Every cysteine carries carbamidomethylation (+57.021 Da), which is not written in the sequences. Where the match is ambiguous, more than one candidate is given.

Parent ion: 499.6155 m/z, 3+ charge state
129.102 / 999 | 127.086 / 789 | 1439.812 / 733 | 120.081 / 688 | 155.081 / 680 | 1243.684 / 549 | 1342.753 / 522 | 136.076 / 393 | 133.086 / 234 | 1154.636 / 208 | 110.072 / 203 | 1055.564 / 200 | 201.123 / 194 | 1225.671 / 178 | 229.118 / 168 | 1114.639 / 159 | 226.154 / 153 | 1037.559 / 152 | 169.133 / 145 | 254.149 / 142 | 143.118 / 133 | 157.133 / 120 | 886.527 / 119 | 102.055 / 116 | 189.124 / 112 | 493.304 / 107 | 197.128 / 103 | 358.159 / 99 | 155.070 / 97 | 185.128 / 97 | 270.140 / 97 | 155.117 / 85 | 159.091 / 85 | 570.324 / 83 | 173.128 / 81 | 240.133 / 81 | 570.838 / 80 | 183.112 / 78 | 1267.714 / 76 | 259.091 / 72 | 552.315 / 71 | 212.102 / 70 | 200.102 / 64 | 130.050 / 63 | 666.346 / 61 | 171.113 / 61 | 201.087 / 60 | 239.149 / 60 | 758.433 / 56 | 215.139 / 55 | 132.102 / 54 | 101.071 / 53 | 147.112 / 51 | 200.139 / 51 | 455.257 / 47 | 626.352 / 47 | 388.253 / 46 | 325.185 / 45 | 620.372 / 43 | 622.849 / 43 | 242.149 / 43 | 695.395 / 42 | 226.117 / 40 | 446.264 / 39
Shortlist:
- GPVEEVKELQKAIG	99%
Error: +0.0 ppm
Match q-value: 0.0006
Precursor neutral mass: 1495.825 Da
Fragment assignments: 189.124 y2, 388.253 y4, 758.433 y7, 886.527 y8, 493.304 y9²⁺, 1114.639 y10, 1243.684 y11, 1342.753 y12, 1439.812 y13, 155.081 b2, 254.149 b3, 171.113 y2-H2O, 242.149 y3-H2O, 1225.671 y11-H2O, 127.086 a2, 226.154 a3, 157.133 int. AI-CO, 169.133 int. PV-CO, 185.128 int. AI, 197.128 int. PV, 200.139 int. KA, 201.123 int. VE-CO, 229.118 int. VE, 259.091 int. EE, 358.159 int. VEE, 101.071 immonium Q, 102.055 immonium E

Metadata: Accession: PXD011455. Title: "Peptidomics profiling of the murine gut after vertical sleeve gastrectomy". The sample originates from Mus musculus. Sample conditions: extract: 80% acetonitrile supernatant, HLB solid phase extraction, reduced and alkylated peptides. Enzyme: none (no digestion step). Acquisition was done on Q Exactive.